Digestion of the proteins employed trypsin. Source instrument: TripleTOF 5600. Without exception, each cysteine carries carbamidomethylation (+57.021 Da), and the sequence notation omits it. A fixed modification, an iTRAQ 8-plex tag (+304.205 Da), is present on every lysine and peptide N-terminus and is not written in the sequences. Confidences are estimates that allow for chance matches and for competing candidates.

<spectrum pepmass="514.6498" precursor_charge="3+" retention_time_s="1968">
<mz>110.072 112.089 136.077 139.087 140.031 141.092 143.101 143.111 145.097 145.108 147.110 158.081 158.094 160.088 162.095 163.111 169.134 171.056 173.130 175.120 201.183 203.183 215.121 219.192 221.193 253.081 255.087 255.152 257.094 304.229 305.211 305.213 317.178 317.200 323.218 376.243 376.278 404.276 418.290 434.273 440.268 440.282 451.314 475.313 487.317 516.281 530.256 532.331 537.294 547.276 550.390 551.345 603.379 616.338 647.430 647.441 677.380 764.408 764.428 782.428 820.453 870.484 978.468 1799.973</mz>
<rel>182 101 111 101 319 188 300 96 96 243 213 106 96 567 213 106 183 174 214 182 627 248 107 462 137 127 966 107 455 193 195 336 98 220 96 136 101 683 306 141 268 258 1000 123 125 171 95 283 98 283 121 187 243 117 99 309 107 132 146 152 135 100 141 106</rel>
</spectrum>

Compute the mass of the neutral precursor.
1540.928 Da, found by subtracting 1.00728 from the m/z and multiplying the difference by 3.

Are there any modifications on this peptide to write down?
Negative.

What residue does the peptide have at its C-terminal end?
K (lysine).

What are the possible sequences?
VFGSSLPVK
Conf.: 0.99

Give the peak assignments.
cleaved tag	305.211
a(1)	376.278
b(1)	404.276
y(1)	451.314
y(2)	550.390
b(2)	551.345
y(3)	647.441
b(4)-H2O	677.380
b(5)-H2O	764.428
b(5)	782.428